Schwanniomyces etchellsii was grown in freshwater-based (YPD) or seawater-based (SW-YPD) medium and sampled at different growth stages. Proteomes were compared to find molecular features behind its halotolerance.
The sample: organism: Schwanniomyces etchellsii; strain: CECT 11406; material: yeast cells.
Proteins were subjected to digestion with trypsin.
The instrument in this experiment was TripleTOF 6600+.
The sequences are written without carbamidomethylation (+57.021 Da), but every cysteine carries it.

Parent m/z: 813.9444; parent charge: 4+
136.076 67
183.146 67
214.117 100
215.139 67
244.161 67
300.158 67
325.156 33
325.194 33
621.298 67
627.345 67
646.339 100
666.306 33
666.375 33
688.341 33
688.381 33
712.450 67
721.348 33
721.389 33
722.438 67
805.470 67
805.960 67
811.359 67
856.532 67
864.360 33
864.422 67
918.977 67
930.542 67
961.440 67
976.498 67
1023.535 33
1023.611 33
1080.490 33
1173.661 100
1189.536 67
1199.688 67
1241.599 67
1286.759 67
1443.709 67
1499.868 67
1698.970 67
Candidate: NDEELNKLLGDVTIAQGGVLPNIHQNLLPK 60%; or something else 40%
Precursor neutral mass: 3251.748 Da
Identified fragments: internal-GGV at 214.117, y2 at 244.161, b11^2 at 621.298, b13^2 at 721.348, y15-NH3^2 at 805.960, y10 at 1173.661, b11 at 1241.599, y11 at 1286.759, y14 at 1499.868, y16 at 1698.970